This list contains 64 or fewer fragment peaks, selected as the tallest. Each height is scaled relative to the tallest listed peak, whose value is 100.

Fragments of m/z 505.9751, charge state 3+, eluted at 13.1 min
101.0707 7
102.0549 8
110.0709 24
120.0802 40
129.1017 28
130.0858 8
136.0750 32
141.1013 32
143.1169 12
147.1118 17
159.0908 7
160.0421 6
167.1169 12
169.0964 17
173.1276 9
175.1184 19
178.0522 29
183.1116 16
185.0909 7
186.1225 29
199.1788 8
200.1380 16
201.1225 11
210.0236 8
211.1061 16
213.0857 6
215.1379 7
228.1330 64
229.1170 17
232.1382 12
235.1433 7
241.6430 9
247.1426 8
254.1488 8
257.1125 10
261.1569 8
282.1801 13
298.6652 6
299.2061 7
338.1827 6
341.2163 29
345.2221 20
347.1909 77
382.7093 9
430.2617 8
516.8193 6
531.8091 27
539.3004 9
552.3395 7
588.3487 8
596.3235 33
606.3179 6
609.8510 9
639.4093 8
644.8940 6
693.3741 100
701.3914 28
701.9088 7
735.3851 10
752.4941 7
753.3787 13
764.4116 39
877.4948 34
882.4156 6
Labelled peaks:
| m/z | ion |
|---|---|
| 175.1184 | y1 +R |
| 232.1382 | y2 +G |
| 345.2221 | y3 +L |
| 241.6430 | y4^2 +H |
| 539.3004 | y5 +G |
| 596.3235 | y6 +G |
| 298.6652 | y6^2 |
| 693.3741 | y7 +P |
| 347.1909 | y7^2 |
| 764.4116 | y8 +A |
| 382.7093 | y8^2 |
| 877.4948 | y9 +L |
| 531.8091 | y10^2 +K(+57.02) |
| 588.3487 | y11^2 +L |
| 644.8940 | y12^2 +L |
| 430.2617 | y12^3 |
| 701.9088 | y13^2 +N |
| 228.1330 | b2 +LN |
| 341.2163 | b3 +L |
| 639.4093 | b5 +LK(+57.02) |
| 752.4941 | b6 +L |
| 211.1061 | b2-NH3 |
| 200.1380 | a2 |
| 141.1013 | int(AP-CO) |
| 169.0964 | int(AP) |
| 282.1801 | int(LAP) |
| 299.2061 | int(LK(+57.02)) |
| 110.0709 | immonium H |
First choice: LNLLK(+57.02)LAPGGHLGR
Confidence in the match: 0.90
Modified residues: carbamidomethylation on K5 | Calculated monoisotopic mass: 1514.9045 Da | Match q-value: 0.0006 | Protein: Large ribosomal subunit protein uL4 (rpl4, Q54Z69) | Location: 234-247 | Species: Dictyostelium discoideum | Observed mass: 1514.903 Da | Order not fixed by the main ion series: none

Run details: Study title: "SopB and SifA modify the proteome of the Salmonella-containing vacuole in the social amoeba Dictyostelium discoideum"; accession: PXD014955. The study covers Dictyostelium discoideum and Salmonella enterica subsp. enterica serovar Typhimurium str. 14028S. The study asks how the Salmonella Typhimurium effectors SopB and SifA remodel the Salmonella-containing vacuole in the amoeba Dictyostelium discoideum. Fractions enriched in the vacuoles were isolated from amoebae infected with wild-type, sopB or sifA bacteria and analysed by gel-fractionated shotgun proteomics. Sample conditions: fraction: gel slice 6. Peptides were generated by digestion with trypsin. The peptide ions were fragmented by HCD; the mass spectrometer was Q Exactive.